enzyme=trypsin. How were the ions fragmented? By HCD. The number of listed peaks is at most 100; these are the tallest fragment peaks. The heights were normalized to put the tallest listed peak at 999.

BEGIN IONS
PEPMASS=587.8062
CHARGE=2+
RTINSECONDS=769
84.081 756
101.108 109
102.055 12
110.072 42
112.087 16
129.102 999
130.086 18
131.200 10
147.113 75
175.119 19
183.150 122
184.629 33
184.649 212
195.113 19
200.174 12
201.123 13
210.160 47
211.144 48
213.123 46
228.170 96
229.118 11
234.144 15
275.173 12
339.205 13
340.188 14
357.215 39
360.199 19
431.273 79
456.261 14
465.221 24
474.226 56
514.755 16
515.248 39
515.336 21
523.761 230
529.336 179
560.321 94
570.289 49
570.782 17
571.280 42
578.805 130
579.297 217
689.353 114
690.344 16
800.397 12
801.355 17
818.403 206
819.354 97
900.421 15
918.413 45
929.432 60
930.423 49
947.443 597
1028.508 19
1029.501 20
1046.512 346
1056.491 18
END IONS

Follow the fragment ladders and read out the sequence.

The precursor ion (m/z 587.8062, charge 2+) has a neutral mass of 1173.598 Da.

Starting from water plus a proton (19.018), the y series reads from the C-terminus:
y1 147.113: +128.095 = K
y2 275.173: +128.060 = Q
y3 431.273: +156.100 = R
y4 560.321: +129.048 = E
y5 689.353: +129.032 = E
y6 818.403: +129.050 = E
y7 947.443: +129.040 = E
y8 1046.512: +99.069 = V
From: last y ion; to: whole peptide (MH+); difference: 128.09 = K

In the b series, reading runs from the N-terminus and begins at a proton (1.007):
b2 228.170: +227.163 = a gap that fits K + V (order open)
b3 357.215: +129.045 = E
b ion 1028.508: +671.293 = a gap, not read here
Subtract the last b ion from the whole peptide (MH+, less water): 128.09 = K

The peptide in the match is KVEEEERQK, at 1173.599 Da by calculation.

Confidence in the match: secure
Matched peaks: 147.113: y1; 275.173: y2; 431.273: y3; 560.321: y4; 689.353: y5; 818.403: y6; 947.443: y7; 474.226: y7++; 1046.512: y8; 523.761: y8++; 228.170: b2; 357.215: b3; 1028.508: b8; 514.755: b8++; 129.102: y1-H2O; 130.086: y1-NH3; 800.397: y6-H2O; 929.432: y7-H2O; 930.423: y7-NH3; 465.221: y7-H2O++; 1029.501: y8-NH3; 515.248: y8-NH3++; 210.160: b2-H2O; 211.144: b2-NH3; 339.205: b3-H2O; 340.188: b3-NH3; 101.108: a1; 200.174: a2; 578.805: precursor-H2O++; 579.297: precursor-NH3++; 201.123: int VE-CO; 229.118: int VE; 84.081: immonium K-NH3; 102.055: immonium E; 112.087: immonium R-NH3